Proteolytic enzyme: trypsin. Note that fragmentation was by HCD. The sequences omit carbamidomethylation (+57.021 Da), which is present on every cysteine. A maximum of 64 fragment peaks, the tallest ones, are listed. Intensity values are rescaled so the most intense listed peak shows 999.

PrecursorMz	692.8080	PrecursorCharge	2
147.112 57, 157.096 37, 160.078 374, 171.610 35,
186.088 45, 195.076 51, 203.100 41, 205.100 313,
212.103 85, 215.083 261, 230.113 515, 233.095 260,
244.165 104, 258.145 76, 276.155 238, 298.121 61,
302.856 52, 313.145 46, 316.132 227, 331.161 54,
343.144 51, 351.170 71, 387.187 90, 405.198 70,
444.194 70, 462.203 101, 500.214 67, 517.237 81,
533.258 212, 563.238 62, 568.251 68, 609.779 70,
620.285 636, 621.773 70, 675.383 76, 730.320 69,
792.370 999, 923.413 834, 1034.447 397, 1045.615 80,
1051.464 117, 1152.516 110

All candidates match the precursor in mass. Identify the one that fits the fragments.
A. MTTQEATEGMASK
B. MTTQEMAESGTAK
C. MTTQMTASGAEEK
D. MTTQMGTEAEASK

Final answer: C, MTTQMTASGAEEK.

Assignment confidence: very high, 99%
Fragment annotation: 147.11 is y1+; 203.10 is internal TT; 205.10 is a2+; 212.10 is internal TQ-H2O; 215.08 is b2-H2O+; 230.11 is internal TQ; 233.10 is b2+; 258.15 is y2-H2O+; 276.16 is y2+; 316.13 is b3-H2O+; 331.16 is internal TTQ; 387.19 is y3-H2O+; 405.20 is y3+; 444.19 is b4-H2O+; 462.20 is b4+; 517.24 is y10-H2O++; 533.26 is y5+; 568.25 is y11-NH3++; 620.29 is y6+; 792.37 is y8+; 923.41 is y9+; 1034.45 is y10-NH3+; 1051.46 is y10+; 1152.52 is y11+